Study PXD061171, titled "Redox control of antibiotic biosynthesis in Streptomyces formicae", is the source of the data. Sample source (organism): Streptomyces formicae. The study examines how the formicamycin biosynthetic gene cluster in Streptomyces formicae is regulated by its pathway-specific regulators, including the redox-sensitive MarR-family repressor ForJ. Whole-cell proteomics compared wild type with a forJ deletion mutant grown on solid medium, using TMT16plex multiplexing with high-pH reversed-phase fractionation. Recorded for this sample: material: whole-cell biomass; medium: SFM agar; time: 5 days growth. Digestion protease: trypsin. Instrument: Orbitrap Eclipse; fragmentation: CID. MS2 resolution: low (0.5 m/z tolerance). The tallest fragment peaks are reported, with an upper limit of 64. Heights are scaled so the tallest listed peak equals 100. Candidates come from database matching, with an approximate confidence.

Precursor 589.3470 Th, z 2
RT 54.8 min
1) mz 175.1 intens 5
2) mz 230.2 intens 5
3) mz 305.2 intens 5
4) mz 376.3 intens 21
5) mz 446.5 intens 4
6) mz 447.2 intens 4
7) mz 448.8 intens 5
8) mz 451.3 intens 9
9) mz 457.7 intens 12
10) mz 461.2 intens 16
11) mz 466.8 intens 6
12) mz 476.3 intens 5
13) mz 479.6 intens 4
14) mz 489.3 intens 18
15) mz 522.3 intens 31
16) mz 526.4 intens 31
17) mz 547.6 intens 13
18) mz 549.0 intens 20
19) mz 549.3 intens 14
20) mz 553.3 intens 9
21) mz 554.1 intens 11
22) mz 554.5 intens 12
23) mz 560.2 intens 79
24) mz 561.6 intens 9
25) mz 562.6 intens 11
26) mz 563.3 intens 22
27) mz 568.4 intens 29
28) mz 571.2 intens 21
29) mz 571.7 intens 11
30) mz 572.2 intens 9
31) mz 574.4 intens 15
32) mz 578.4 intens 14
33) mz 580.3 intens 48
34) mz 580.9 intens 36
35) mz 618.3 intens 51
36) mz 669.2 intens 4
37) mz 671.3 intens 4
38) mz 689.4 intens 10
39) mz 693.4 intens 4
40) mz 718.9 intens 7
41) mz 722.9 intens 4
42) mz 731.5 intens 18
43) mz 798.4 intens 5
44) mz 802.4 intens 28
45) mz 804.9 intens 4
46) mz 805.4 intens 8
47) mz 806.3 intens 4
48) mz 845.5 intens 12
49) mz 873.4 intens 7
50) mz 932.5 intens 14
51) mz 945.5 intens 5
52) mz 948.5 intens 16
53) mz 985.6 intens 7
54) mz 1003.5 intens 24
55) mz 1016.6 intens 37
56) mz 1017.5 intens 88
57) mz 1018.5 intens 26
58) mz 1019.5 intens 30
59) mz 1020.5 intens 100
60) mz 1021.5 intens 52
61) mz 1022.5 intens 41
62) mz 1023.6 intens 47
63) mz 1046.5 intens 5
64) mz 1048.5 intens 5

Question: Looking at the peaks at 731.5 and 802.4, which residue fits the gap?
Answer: Peak-to-peak difference 70.9; matches alanine (A), residue mass 71.0.

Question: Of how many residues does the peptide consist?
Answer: 9 residues long.

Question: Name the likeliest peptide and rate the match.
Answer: [+304.2071]-AALGDVTAR
How sure: 90%
Also possible: [+304.2071]-AALSAGLDR - 5%

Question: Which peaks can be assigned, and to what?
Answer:
* 175.1 = y1
* 376.3 = b1
* 447.2 = b2
* 580.3 = p-18^2+
* 618.3 = y6
* 731.5 = y7
* 802.4 = y8
* 932.5 = b7
* 985.6 = b8-18
* 1003.5 = b8

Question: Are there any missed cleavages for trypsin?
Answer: The peptide contains none.

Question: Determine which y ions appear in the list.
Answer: y1, y6, y7 and y8.

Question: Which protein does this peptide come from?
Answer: Amino acid adenylation domain-containing protein (J4032_19745, A0ABY3WPM5), residues 3819 to 3827.

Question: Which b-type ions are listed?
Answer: b1, b2, b7 and b8.